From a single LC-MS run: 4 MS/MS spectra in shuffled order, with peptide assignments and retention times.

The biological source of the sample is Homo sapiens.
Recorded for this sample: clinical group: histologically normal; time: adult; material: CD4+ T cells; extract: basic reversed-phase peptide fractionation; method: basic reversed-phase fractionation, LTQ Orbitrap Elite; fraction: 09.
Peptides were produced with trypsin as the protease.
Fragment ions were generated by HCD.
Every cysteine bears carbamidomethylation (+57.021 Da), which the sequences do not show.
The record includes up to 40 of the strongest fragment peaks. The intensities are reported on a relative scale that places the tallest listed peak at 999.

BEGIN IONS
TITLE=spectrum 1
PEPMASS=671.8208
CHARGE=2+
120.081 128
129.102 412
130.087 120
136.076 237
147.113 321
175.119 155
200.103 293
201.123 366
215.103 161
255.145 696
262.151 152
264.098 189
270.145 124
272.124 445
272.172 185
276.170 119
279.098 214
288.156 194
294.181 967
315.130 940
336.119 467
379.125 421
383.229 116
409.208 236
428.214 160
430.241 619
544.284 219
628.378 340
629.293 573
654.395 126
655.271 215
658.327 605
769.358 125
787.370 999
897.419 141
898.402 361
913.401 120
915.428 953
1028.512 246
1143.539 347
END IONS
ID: [+43.0058]-GVDLQENNPASR
How sure: 0.99
Fragment assignments: y(7) at 787.370 | y(8) at 915.428 | b(3) at 315.130 | y(4) at 430.241 | y(6) at 658.327 | y(8)-NH3 at 898.402 | y(10) at 1143.539 | b(2) at 200.103 | y(9) at 1028.512 | y(5) at 544.284 | int(VD) at 215.103 | b(4) at 428.214 | y(1) at 175.119 | y(2) at 262.151 | y(8)-H2O at 897.419 | y(7)-H2O at 769.358 | b(8) at 913.401
Retention time: 32.7 min

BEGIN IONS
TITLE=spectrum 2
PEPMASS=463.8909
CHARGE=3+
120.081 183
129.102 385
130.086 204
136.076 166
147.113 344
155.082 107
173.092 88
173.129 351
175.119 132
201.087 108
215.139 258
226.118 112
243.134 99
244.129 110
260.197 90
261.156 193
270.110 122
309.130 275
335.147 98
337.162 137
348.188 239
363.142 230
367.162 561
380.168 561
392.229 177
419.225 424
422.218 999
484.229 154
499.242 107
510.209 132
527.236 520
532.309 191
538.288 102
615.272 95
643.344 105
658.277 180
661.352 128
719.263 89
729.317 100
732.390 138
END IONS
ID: [+43.0058]-HQAFMAELASNK
How sure: 0.99
Fragment assignments: b(3) at 380.168 | b(4) at 527.236 | y(4) at 419.225 | y(1)-H2O at 129.102 | y(1) at 147.113 | b(2) at 309.130 | int(EL-CO) at 215.139 | y(3) at 348.188 | b(3)-NH3 at 363.142 | y(1)-NH3 at 130.086 | y(2) at 261.156 | y(5) at 532.309 | immonium F at 120.081 | b(5) at 658.277 | y(7) at 732.390 | b(4)-NH3 at 510.209 | y(6) at 661.352 | y(2)-NH3 at 244.129 | int(AE) at 201.087 | a(4) at 499.242 | y(6)-H2O at 643.344 | b(6) at 729.317 | int(EL) at 243.134 | int(AE-CO) at 173.092
Retention time: 50.2 min

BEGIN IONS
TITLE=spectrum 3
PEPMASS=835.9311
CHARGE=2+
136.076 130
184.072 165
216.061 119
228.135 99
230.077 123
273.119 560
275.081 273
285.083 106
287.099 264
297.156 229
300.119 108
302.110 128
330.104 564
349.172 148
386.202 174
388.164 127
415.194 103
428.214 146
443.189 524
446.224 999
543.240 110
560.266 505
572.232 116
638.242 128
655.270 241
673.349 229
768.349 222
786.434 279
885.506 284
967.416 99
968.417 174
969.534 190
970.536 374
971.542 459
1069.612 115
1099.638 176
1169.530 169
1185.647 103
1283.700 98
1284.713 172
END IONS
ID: [+43.0058]-GDNLETLVLLNPSDK
How sure: 0.99
Fragment assignments: y(4) at 446.224 | b(3) at 330.104 | b(4) at 443.189 | y(5) at 560.266 | y(8) at 885.506 | y(7) at 786.434 | b(6)-H2O at 655.270 | y(6) at 673.349 | b(7)-H2O at 768.349 | y(10) at 1099.638 | y(3) at 349.172 | y(4)-H2O at 428.214 | a(3) at 302.110 | int(DN) at 230.077 | b(2) at 216.061 | b(5) at 572.232 | y(5)-NH3 at 543.240 | int(PSD) at 300.119 | a(4) at 415.194 | int(NL) at 228.135
Retention time: 69.4 min

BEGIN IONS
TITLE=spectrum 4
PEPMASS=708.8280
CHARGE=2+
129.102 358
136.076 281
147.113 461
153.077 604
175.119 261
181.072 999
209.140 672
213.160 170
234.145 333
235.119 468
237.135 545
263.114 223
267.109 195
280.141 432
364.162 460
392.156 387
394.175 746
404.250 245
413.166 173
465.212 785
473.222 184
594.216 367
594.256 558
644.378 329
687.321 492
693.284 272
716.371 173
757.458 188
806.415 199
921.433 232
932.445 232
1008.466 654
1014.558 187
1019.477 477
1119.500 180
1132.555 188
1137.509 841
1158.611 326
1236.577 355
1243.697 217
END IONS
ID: [+43.0058]-HVESDVLEACSK
How sure: 0.99
Fragment assignments: b(1) at 181.072 | y(10) at 1137.509 | y(4) at 465.212 | y(3) at 394.175 | y(9) at 1008.466 | a(1) at 153.077 | y(5) at 594.256 | y(1) at 147.113 | b(2) at 280.141 | y(1)-H2O at 129.102 | y(11) at 1236.577 | y(2) at 234.145 | y(8) at 921.433 | y(7) at 806.415 | y(10)-H2O at 1119.500 | int(VL) at 213.160
Retention time: 36.5 min